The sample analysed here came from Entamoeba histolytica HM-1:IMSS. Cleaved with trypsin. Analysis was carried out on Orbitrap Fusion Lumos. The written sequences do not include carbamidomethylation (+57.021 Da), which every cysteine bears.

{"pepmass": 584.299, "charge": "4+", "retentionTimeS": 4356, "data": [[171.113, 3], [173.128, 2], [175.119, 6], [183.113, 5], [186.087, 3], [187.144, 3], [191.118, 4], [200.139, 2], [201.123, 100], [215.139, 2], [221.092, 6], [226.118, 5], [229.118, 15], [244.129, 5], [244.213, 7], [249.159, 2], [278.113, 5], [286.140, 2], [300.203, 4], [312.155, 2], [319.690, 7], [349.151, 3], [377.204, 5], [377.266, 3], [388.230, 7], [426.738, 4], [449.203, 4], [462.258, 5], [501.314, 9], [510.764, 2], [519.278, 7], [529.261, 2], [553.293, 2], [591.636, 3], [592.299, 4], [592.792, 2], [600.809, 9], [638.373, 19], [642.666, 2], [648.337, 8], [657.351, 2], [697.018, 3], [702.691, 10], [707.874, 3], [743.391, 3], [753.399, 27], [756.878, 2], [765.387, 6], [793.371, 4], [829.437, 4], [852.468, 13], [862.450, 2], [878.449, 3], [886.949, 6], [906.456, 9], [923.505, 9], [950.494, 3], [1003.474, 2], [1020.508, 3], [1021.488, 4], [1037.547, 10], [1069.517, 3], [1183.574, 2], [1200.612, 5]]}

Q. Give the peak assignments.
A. y1 +R 175.12, y3 +NV 388.23, y4 +I 501.31, y5 +H 638.37, y5 2+ 319.69, y6 +D 753.40, y6 2+ 377.20, y7 +V 852.47, y7 2+ 426.74, y8 +A 923.51, y8 2+ 462.26, y9 +N 1037.55, y9 2+ 519.28, y10 +Y 1200.61, y10 2+ 600.81, y11 2+ +L 657.35, y12 2+ +T 707.87, y13 2+ +D 765.39, y14 2+ +K 829.44, y14 3+ 553.29, y15 2+ +D 886.95, y15 3+ 591.64, y17 3+ +GI 648.34, y18 3+ +Y 702.69, b2 +DI 229.12, b4 +YG 449.20, b9 1021.49, y9-NH3 2+ 510.76, y10-NH3 1183.57, y10-NH3 2+ 592.30, y13-NH3 2+ 756.88, b9-H2O 1003.47, a2 201.12, int(GI) 171.11, int(NA) 186.09, int(TL-CO) 187.14, int(TL) 215.14, int(YG) 221.09, int(DK) 244.13, int(YN) 278.11, int(GID) 286.14, int(YNA) 349.15

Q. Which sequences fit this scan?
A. DIYGIDKDTLYNAVDHINVR
Match confidence: 0.99

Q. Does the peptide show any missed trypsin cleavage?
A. Missed cleavages: 1; C-terminal to K7.

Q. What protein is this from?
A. Serine carboxypeptidase (S28) family protein (EHI_068090, C4LU03), residues 380 to 399; it is shared, with other genes numbering 1.

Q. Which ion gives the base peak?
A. Assignment for m/z 201.123: a2, i.e. the first 2 residues (DI), charge 1+, minus CO.

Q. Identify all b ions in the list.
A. b2, b4 and b9.